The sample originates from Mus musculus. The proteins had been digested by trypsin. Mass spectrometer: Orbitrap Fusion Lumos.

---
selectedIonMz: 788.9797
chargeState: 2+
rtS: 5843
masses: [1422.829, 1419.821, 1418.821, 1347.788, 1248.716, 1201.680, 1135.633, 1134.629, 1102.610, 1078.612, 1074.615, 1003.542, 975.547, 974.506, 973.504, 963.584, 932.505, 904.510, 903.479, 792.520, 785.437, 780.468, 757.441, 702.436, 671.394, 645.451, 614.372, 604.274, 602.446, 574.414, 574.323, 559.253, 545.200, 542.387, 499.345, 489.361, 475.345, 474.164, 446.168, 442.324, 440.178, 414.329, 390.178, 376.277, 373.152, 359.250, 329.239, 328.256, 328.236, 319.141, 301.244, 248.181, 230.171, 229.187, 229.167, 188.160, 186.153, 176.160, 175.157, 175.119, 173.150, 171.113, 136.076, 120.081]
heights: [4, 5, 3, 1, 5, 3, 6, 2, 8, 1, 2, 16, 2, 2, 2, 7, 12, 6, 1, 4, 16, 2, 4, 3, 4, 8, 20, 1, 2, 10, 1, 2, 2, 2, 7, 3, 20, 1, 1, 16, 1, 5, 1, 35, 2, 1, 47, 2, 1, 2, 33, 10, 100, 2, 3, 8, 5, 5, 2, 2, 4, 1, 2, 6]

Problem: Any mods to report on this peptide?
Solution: Yes, it has a TMT 6/10/11-plex tag on the N-terminus and a TMT 6/10/11-plex tag on K11.

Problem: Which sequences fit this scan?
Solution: (+229.16)-VIGDGNFAVVK(+229.16), probability 99%

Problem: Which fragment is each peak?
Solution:
376.28: y1
475.35: y2
574.41: y3
645.45: y4
792.52: y5
963.58: y7
1078.61: y8
1135.63: y9
1248.72: y10
329.24: b1
442.32: b2
499.35: b3
614.37: b4
671.39: b5
785.44: b6
932.51: b7
1003.54: b8
1102.61: b9
1201.68: b10
359.25: y1-17
301.24: a1
414.33: a2
757.44: a6
904.51: a7
975.55: a8
1074.62: a9
780.47: precursor-17^2+
171.11: int(IG)
319.14: int(GNF)
390.18: int(GNFA)
120.08: Imm-F
230.17: intact tag

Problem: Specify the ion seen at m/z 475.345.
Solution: The signal at m/z 475.345 is annotated y2: the last 2 residues (VK), charge 1+.

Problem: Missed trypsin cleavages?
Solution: None present.

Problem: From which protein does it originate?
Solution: Serine/threonine-protein kinase DCLK2 (Dclk2, Q6PGN3), residues 398 to 408.

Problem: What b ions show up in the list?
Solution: b1, b2, b3, b4, b5, b6, b7, b8, b9 and b10.